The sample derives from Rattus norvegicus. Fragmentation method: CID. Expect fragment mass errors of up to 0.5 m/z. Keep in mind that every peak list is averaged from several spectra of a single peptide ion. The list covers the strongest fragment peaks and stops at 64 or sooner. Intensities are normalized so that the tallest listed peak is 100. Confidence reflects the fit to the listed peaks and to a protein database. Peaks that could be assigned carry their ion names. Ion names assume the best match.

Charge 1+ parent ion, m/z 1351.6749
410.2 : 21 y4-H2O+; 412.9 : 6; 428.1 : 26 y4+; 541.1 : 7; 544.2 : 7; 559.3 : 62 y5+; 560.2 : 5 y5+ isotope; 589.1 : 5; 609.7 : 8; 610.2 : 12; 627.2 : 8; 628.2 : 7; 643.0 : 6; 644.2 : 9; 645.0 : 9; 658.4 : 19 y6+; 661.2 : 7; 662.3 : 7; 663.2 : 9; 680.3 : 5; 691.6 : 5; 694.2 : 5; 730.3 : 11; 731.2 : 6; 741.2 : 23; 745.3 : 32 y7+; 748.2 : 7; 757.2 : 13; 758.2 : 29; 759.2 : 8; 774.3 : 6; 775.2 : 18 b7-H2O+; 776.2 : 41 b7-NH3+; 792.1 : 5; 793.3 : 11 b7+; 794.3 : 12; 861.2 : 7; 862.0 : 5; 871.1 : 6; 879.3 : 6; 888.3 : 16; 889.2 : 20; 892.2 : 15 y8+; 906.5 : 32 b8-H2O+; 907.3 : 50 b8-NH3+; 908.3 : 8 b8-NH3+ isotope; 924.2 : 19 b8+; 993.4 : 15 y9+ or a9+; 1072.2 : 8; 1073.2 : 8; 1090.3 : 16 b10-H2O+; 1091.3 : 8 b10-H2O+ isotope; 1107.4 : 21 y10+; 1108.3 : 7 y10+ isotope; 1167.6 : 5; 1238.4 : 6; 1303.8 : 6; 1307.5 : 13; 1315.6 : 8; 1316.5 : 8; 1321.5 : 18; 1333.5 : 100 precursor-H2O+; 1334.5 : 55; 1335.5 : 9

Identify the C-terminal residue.
Residue: lysine (K).

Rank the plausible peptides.
* IMNTFSVMPSPK (prob. 99%)

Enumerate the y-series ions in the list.
y4, y5, y6, y7, y8 and y10.

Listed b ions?
b7 and b8.

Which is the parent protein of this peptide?
Tubulin beta-2A chain (Tubb2a, P85108), residues 163 to 174 (not unique: other genes encoding it, 1).

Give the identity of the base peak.
mz=1333.5; ion=precursor-H2O+; description=the whole peptide after loss of water